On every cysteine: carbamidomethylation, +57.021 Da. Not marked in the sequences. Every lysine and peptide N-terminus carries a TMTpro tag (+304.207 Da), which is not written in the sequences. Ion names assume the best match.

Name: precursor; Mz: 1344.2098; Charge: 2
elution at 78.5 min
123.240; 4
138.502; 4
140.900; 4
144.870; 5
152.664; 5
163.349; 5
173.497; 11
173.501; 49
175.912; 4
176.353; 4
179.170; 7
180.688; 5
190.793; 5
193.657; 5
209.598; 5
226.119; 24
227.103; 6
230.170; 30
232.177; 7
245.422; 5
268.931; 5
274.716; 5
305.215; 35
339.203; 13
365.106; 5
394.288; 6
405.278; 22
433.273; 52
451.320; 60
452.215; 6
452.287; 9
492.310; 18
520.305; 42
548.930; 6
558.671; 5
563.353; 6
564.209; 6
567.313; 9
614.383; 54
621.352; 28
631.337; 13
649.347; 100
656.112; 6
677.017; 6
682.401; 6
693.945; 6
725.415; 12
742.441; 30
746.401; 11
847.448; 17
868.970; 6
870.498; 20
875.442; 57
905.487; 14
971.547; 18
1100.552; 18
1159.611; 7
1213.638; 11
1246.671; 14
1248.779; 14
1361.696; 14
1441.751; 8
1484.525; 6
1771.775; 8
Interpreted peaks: y1 +K = 451.32, y2 +Y = 614.38, y3 +Q = 742.44, y4 +Q = 870.50, y5 +T = 971.55, y7 +FQ = 1246.67, y8 +D = 1361.70, b1 +Q = 433.27, b2 +S = 520.31, b3 +E = 649.35, b4 +P = 746.40, b5 +E = 875.44, b7 +PQ = 1100.55, b8 +I = 1213.64, b10 +LD = 1441.75, y3-NH3 = 725.42, b3-H2O = 631.34, a1 = 405.28, a2 = 492.31, a3 = 621.35, a5 = 847.45, PQ internal = 226.12, EP internal = 227.10, PQI internal = 339.20, PEPQ internal = 452.22, PQIL internal = 452.29, PQILD internal = 567.31, whole tag = 305.22
Candidates:
#1 QSEPEPQILDFQTQQYK: near certain
Modifications: only the fixed ones
Molecular formula: C108[13C]14H189N25[15N]4O38
Calculated monoisotopic mass: 2686.4099 Da
Cleavages seen: 14 of 16
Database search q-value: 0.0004
Protein match: Peroxisomal acyl-coenzyme A oxidase 1 (Acox1, P07872)
Observed mass: 2686.405 Da

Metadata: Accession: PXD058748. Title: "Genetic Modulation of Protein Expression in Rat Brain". The sample derives from Rattus norvegicus. Experimental condition: material: whole brain. Protease: trypsin. For these measurements the instrument was Orbitrap Fusion and fragmentation was done by HCD.